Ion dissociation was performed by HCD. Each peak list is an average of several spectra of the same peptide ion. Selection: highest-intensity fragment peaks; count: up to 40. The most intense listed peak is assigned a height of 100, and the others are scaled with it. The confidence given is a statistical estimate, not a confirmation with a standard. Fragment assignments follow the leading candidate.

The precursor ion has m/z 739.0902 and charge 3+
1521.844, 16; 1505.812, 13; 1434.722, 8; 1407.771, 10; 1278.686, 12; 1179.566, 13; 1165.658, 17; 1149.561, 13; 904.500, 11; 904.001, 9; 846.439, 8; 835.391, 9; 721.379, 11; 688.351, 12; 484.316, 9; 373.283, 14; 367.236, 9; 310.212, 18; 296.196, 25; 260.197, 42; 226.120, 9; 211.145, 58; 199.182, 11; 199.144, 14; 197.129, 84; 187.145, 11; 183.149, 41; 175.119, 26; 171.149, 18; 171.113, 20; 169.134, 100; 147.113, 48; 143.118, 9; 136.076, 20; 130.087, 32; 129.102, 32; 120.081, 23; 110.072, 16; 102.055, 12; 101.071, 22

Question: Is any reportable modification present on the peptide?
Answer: Yes, this peptide carries a sodium ion in place of a proton on E12.

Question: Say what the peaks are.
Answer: [(101.07, "Imm-Q"), (102.06, "Imm-E"), (129.10, "y1-18"), (130.09, "y1-17"), (147.11, "y1"), (183.15, "a2"), (187.15, "y3^2"), (211.15, "b2"), (260.20, "y2"), (296.20, "internal PVV"), (310.21, "b3"), (367.24, "internal PVVA"), (373.28, "y3"), (484.32, "y4-17"), (904.00, "y16^2"), (904.50, "y16^2 M+1"), (1165.66, "y10"), (1407.77, "y12")]

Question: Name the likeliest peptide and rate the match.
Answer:
1) LPVVATLNELSEEALIQILK, carrying a sodium ion in place of a proton (+21.982 Da) at an undetermined site	0.99

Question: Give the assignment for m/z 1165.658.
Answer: Ion y10 is the peak at m/z 1165.658: the last 10 residues (SEEALIQILK), charge 1+.

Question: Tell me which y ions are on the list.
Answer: y1, y2, y3, y10, y12 and y16.